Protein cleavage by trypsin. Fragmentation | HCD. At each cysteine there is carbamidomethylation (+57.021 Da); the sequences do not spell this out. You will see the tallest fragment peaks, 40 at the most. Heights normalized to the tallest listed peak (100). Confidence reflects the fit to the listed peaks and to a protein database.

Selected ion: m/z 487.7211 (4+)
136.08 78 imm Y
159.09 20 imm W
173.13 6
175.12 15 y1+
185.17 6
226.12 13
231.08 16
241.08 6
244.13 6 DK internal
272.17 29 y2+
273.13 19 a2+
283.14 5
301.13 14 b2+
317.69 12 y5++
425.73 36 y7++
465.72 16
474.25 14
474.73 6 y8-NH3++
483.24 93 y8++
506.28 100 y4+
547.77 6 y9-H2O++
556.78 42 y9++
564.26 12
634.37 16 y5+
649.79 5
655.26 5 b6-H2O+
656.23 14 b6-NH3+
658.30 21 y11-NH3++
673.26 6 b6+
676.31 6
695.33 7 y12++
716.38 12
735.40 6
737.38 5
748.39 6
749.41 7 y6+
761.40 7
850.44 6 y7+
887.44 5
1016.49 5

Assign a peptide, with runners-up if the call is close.
1) NWEEGGYFN(+0.98)TDKPHPR (prob. 99%)

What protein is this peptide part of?
Fatty acid CoA ligase Acsl3 (ACSL3, O95573), residues 510 to 525.